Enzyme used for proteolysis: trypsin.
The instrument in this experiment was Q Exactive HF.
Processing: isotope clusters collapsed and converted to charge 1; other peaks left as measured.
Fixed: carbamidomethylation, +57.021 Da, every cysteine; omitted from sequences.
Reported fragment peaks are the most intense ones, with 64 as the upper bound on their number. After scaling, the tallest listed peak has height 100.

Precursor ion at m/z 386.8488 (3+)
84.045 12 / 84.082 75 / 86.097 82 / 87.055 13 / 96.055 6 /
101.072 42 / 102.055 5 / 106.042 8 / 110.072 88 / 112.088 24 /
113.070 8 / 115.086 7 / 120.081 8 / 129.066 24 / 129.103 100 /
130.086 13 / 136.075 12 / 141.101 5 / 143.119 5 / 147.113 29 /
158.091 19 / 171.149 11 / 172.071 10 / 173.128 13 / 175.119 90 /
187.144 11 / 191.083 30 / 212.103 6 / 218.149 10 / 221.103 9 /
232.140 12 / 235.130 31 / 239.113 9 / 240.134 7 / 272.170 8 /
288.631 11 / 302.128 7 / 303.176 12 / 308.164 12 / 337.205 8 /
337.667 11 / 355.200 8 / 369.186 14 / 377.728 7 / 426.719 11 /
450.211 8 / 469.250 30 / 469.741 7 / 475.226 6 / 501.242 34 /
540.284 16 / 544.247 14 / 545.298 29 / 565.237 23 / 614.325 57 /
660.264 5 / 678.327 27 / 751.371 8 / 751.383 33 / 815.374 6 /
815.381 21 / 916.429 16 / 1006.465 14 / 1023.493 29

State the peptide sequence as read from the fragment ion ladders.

The 3+ precursor at m/z 386.8488 corresponds to a neutral mass of 1157.525 Da.

The y series goes from the C-terminus, and its starting value is water plus a proton (19.018):
y1 175.119: +156.101 = R
y2 232.140: +57.021 = G
y3 303.176: +71.036 = A
y4 450.211: +147.035 = M(+15.99)
y5 565.237: +115.026 = D
y6 678.327: +113.090 = L/I
y7 815.381: +137.054 = H
y8 916.429: +101.048 = T
Delta (MH+ - last y): 242.10 = tentatively N + Q, order unknown

Together the steps give (242.10 Da)THLDM(ox)AGR, with each open stretch written as its mass. Any L could be I.

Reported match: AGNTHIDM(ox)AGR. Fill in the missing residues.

Gap 242.10 -> AGN (242.102)
The peptide's calculated mass is 1157.525 Da.

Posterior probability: 99%
Peak labels: 175.12 -> y1 | 232.14 -> y2 | 303.18 -> y3 | 450.21 -> y4 | 565.24 -> y5 | 678.33 -> y6 | 815.38 -> y7 | 916.43 -> y8 | 544.25 -> y10++ | 129.07 -> b2 | 158.09 -> y1-NH3 | 501.24 -> y5-CH4SO | 614.33 -> y6-CH4SO | 751.38 -> y7-CH4SO | 1023.49 -> y10-CH4SO | 101.07 -> a2 | 86.10 -> L/I immonium | 87.06 -> N immonium | 110.07 -> H immonium | 112.09 -> R-NH3 immonium